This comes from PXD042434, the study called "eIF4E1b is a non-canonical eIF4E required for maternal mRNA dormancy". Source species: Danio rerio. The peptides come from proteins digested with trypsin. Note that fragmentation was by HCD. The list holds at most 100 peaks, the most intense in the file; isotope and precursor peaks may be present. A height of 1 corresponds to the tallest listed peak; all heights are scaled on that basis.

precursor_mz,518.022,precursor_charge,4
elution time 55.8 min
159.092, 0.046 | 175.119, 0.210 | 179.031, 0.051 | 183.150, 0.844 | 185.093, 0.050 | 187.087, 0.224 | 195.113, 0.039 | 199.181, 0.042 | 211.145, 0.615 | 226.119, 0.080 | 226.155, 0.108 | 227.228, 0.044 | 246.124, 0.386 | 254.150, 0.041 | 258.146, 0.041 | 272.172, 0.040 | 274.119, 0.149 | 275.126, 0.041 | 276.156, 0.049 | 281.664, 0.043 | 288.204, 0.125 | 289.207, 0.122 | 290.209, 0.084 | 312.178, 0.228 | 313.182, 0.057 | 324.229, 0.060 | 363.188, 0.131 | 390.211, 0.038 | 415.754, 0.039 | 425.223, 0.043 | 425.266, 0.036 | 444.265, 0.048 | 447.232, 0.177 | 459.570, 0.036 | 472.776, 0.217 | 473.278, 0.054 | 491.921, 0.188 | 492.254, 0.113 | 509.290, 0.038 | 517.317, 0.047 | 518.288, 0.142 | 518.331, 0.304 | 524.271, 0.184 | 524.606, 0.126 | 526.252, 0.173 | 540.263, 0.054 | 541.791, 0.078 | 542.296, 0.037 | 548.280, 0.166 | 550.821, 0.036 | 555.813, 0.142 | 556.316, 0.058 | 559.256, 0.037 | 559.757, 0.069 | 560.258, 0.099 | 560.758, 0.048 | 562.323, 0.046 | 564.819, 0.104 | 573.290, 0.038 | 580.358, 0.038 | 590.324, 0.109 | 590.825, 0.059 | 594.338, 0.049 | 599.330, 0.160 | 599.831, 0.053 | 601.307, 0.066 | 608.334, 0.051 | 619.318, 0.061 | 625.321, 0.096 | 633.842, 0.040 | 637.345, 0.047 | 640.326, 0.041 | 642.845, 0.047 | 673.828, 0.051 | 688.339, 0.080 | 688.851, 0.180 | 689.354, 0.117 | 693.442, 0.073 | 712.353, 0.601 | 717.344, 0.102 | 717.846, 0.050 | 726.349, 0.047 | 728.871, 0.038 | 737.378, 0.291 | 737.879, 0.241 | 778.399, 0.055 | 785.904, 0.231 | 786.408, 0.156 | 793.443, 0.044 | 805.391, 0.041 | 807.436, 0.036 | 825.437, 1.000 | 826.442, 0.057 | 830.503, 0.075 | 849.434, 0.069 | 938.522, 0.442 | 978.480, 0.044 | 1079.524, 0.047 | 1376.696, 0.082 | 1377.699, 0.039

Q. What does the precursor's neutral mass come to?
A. (m/z − 1.00728) × 4 = 2068.059 Da.

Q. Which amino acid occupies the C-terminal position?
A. It is arginine (R).

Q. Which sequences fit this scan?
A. SWPKPPPSLTEASEHIHR, high, 99%

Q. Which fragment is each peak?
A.
159.09  imm. W
175.12  y1
246.12  a2
274.12  b2
275.13  b2+i
281.66  y4^2
312.18  y2
313.18  y2+i
425.22  y7^2
425.27  y3
459.57  y12^3
491.92  y13^3
492.25  y13^3+i
509.29  internal-WPKP
517.32  internal-PKPPP
524.27  y14^3
524.61  y14^3+i
540.26  y9^2
562.32  y4
625.32  internal-PPSLTE
640.33  y11^2
688.85  y12^2
689.35  y12^2+i
728.87  y13-17^2
737.38  y13^2
737.88  y13^2+i
778.40  y6
785.90  y14^2
786.41  y14^2+i
849.43  y7
978.48  y8
1079.52  y9
1376.70  y12
1377.70  y12+i

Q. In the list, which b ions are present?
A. b2.

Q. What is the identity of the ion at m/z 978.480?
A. Peak m/z 978.480 -> y8: the last 8 residues (EASEHIHR), charge 1+.

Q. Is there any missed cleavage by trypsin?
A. No.